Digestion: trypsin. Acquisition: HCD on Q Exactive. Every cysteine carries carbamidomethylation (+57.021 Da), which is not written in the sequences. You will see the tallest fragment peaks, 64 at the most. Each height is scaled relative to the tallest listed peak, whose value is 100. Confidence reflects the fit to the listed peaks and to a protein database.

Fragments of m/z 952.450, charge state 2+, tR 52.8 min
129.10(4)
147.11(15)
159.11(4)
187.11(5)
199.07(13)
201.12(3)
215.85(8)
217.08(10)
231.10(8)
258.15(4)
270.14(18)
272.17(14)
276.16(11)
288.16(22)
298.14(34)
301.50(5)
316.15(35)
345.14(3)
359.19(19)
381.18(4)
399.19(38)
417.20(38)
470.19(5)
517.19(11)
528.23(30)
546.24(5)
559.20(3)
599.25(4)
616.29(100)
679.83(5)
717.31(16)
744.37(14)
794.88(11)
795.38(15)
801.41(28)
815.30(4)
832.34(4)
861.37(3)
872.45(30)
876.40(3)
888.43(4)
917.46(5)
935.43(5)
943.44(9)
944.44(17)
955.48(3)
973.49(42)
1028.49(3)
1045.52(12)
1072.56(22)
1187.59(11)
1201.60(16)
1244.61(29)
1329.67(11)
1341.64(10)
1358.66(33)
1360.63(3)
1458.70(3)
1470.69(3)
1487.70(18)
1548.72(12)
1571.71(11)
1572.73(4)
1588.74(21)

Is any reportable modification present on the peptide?
Yes, list acetylation on the N-terminus.

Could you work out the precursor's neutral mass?
1902.885 Da. Working: subtract the proton mass 1.00728 from the m/z, then multiply by 2.

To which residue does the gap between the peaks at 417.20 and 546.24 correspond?
Delta = 129.04; match: glutamate (E) (residue mass 129.04).

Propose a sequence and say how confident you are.
(+42.01)-SSVTENGDVTAGKPNEEK
Est. probability: 99%

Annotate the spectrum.
y1-H2O (129.10); y1 (147.11); internal-SV-CO (159.11); internal-SV (187.11); b2-H2O (199.07); internal-VT (201.12); b2 (217.08); internal-TE (231.10); y2-H2O (258.15); y2 (276.16); a3 (288.16); b3-H2O (298.14); b3 (316.15); internal-TEN (345.14); b4-H2O (399.19); b4 (417.20); internal-PNEE (470.19); b5-H2O (528.23); b5 (546.24); y5 (616.29); y13^2 (679.83); b7 (717.31); y15^2 (794.88); y15^2 isotope (795.38); y7 (801.41); b8-NH3 (815.30); b8 (832.34); y8 (872.45); prec-H2O^2 (943.44); y9-H2O (955.48); y9 (973.49); y10 (1072.56); y11 (1187.59); y12 (1244.61); y13-NH3 (1341.64); y13 (1358.66); y14-NH3 (1470.69); y14 (1487.70); y15-NH3 (1571.71); y15 (1588.74)

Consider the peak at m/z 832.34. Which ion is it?
The peak at m/z 832.34 is b8: the first 8 residues (SSVTENGD), charge 1+.

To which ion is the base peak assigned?
m/z 616.29 corresponds to y5, i.e. the last 5 residues (PNEEK), charge 1+.

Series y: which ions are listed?
y1, y2, y5, y7, y8, y9, y10, y11, y12, y13, y14 and y15.

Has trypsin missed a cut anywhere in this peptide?
No site was missed.